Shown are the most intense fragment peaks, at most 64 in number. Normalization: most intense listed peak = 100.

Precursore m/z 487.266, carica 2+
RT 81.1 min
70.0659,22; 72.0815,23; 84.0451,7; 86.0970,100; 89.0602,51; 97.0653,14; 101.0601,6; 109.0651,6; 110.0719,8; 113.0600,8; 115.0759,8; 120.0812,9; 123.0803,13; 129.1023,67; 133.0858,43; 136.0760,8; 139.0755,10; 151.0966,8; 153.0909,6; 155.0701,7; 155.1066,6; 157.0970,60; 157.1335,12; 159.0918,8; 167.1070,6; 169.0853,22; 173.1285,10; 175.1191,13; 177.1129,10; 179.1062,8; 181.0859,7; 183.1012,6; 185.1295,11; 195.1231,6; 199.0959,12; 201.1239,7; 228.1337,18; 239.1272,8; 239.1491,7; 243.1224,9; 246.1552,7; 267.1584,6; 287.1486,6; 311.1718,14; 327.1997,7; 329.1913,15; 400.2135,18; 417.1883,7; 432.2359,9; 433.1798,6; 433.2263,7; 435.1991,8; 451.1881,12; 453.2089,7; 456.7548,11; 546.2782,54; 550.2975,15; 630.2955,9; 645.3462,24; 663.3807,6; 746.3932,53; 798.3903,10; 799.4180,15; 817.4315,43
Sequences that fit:
  [Carbamyl]-LATVNWAR (confidence 99%)
Modifications: carbamylation on the N-terminus | Monoisotopic mass: 972.5141 Da | Explained intensity: 51% | Protein match: Zinc finger protein-like 1 (ZFPL1, O95159) | Position in protein: 122-129 | Taxon: Homo sapiens | Neutral mass: 972.517 Da
Marked peaks:
V immonium: 72.0815
L/I immonium: 86.0970
a1: 129.1023
b1: 157.0970
W immonium: 159.0918
int(TV-CO): 173.1285
y1: 175.1191
int(TV): 201.1239
b2: 228.1337
y2: 246.1552
b3-H2O: 311.1718
y7-H2O++: 400.2135
y3: 432.2359
y4: 546.2782
y5: 645.3462
y6: 746.3932
y7: 817.4315

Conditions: Sample from Homo sapiens. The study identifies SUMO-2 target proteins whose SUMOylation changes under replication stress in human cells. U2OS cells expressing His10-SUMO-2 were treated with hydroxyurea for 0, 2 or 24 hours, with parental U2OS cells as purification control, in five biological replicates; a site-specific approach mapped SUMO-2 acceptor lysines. Proteins were proteolysed with trypsin. These are HCD spectra.